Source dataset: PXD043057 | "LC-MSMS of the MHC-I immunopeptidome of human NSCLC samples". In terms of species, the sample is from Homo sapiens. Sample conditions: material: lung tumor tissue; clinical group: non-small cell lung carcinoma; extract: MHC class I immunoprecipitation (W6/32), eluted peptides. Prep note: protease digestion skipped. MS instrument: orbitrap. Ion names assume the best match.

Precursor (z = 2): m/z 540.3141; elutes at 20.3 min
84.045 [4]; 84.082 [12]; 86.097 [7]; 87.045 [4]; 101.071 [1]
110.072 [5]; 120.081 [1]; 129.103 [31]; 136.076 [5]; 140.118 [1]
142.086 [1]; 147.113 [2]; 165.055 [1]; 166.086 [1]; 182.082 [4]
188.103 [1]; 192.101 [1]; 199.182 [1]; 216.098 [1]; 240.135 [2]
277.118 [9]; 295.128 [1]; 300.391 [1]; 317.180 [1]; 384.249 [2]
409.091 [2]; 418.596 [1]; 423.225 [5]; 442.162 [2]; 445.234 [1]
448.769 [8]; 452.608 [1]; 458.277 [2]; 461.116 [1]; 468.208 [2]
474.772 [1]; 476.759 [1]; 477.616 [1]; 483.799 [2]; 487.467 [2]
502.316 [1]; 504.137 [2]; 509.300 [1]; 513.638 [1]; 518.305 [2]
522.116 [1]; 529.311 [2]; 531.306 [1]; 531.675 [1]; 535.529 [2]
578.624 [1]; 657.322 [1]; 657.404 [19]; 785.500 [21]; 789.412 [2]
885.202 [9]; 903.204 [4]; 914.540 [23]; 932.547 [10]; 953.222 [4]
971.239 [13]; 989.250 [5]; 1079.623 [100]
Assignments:
- 166.086: y1 +F
- 295.128: y2 +E
- 423.225: y3 +K
- 529.311: b5
- 657.404: b6 +K
- 785.500: b7 +K
- 914.540: b8 +E
- 277.118: y2-18
- 317.180: y5-17(2+)
- 384.249: b7-18(2+)
- 448.769: b8-18(2+)
- 531.306: prec-18(2+)
- 1079.623: prec
- 84.045: Imm-E-18
- 84.082: Imm-K-17
- 120.081: Imm-F
Putative peptide: TRATVKKEF (high, 95%)
Mods: none
Mass error: +0.1 ppm
Share of listed intensity explained: 58%
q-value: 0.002
Order not fixed by the main ion series: T1-V5